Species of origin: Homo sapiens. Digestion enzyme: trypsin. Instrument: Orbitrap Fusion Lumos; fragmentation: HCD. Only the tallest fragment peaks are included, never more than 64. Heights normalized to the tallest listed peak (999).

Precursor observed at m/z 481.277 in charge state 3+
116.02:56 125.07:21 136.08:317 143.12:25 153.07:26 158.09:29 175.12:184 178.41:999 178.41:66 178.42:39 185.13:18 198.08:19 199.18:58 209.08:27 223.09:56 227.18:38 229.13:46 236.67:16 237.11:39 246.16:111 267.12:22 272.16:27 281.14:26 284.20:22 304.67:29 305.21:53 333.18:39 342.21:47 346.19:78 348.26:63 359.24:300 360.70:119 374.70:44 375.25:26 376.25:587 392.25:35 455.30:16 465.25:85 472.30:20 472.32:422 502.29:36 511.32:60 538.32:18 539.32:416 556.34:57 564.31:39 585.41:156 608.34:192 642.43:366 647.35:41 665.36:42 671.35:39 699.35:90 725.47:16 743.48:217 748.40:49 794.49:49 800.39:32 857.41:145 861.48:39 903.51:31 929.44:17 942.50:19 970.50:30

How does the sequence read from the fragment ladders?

The 3+ precursor ion, m/z 481.277, has neutral mass 1440.809 Da.

y series, C-terminal end first, starting from the mass of water plus a proton (19.018):
y1 175.12: +156.10 = R
y2 246.16: +71.04 = A
y3 359.24: +113.08 = L/I
y4 472.32: +113.08 = L/I
y5 585.41: +113.09 = L/I
y6 642.43: +57.02 = G
y7 743.48: +101.05 = T
y8 903.51: +160.03 = C(+57.02)
Spacing between the final y ion and MH+: 538.31 = a gap (could be A + Y, or F + S, or H + P, after taking off the terminal +304.21, in either order)

b fragments, read from the N-terminus, starting with one proton (1.007):
b1 376.25: +375.24 = A with the terminal +304.21
b2 539.32: +163.07 = Y
b3 699.35: +160.03 = C(+57.02)
b4 800.39: +101.04 = T
b5 857.41: +57.02 = G
b6 970.50: +113.09 = L/I

matched_peptide = [+304.2071]-AYC[+57.0215]TGLLLAR; calculated_mass = 1440.808 Da. These steps cannot tell L from I.

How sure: 0.99
Fragment annotation:
m/z 376.25: b1
m/z 472.32: y4
m/z 539.32: b2
m/z 642.43: y6
m/z 136.08: Y immonium
m/z 359.24: y3
m/z 743.48: y7
m/z 175.12: y1
m/z 585.41: y5
m/z 857.41: b5
m/z 246.16: y2
m/z 699.35: b3
m/z 348.26: a1
m/z 511.32: a2
m/z 199.18: internal-LL-CO
m/z 305.21: whole tag
m/z 342.21: y3-NH3
m/z 229.13: y2-NH3
m/z 671.35: a3
m/z 227.18: internal-LL
m/z 800.39: b4
m/z 903.51: y8
m/z 970.50: b6
m/z 158.09: y1-NH3
m/z 272.16: internal-TGL
m/z 284.20: internal-GLL
m/z 942.50: a6
m/z 185.13: internal-LA
m/z 725.47: y7-H2O
m/z 455.30: y4-NH3
m/z 236.67: y4 2+